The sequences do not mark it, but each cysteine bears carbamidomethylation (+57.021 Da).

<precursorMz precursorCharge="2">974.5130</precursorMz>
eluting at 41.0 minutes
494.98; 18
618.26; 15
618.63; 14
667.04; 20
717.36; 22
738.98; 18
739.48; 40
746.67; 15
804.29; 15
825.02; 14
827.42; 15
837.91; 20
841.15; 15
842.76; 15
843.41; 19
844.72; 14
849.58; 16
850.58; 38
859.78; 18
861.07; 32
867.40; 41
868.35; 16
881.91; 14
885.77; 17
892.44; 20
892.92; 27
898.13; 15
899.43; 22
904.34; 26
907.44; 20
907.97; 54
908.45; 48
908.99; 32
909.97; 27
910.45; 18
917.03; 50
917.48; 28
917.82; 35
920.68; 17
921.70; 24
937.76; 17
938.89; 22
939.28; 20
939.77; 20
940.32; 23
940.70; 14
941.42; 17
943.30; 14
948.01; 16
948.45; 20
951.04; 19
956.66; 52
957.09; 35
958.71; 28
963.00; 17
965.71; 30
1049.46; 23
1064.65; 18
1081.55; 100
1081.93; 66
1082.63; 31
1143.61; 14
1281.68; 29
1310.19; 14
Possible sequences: {"CLHQQSLPGPLVGGNVGSK": "90%"}
PTMs: only the fixed ones; Theoretical neutral mass: 1946.9996 Da; Explained intensity: 18%; Bonds covered: 5 of 18; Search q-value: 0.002; Neutral mass: 1947.011 Da; Order taken from the database: C1-L2, H3-Q5, S6-L7, P8-L11, G13-K19
What each peak is:
494.98; 18 = n/a
618.26; 15 = y7+
618.63; 14 = n/a
667.04; 20 = n/a
717.36; 22 = y8+
738.98; 18 = n/a
739.48; 40 = n/a
746.67; 15 = n/a
804.29; 15 = n/a
825.02; 14 = n/a
827.42; 15 = n/a
837.91; 20 = y17++
841.15; 15 = n/a
842.76; 15 = n/a
843.41; 19 = n/a
844.72; 14 = n/a
849.58; 16 = n/a
850.58; 38 = n/a
859.78; 18 = n/a
861.07; 32 = n/a
867.40; 41 = b7+
868.35; 16 = b7+ isotope
881.91; 14 = n/a
885.77; 17 = n/a
892.44; 20 = n/a
892.92; 27 = n/a
898.13; 15 = n/a
899.43; 22 = n/a
904.34; 26 = n/a
907.44; 20 = n/a
907.97; 54 = n/a
908.45; 48 = n/a
908.99; 32 = n/a
909.97; 27 = n/a
910.45; 18 = y10-NH3+
917.03; 50 = n/a
917.48; 28 = n/a
917.82; 35 = n/a
920.68; 17 = n/a
921.70; 24 = n/a
937.76; 17 = n/a
938.89; 22 = n/a
939.28; 20 = n/a
939.77; 20 = n/a
940.32; 23 = n/a
940.70; 14 = n/a
941.42; 17 = n/a
943.30; 14 = n/a
948.01; 16 = n/a
948.45; 20 = n/a
951.04; 19 = n/a
956.66; 52 = n/a
957.09; 35 = n/a
958.71; 28 = n/a
963.00; 17 = n/a
965.71; 30 = precursor-H2O++
1049.46; 23 = n/a
1064.65; 18 = n/a
1081.55; 100 = y12+
1081.93; 66 = n/a
1082.63; 31 = n/a
1143.61; 14 = n/a
1281.68; 29 = y14+
1310.19; 14 = n/a

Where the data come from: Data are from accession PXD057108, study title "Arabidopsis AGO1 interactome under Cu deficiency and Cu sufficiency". The sample under study is from Arabidopsis thaliana. The sample: strain: Col-0; material: seedlings; time: 12 days growth; extract: Strep-Tactin affinity purification of TST-AGO1 complexes. The protease here was trypsin. Instrument and fragmentation method: Orbitrap Fusion, CID. The fragment scans are low resolution (about ±0.5 m/z).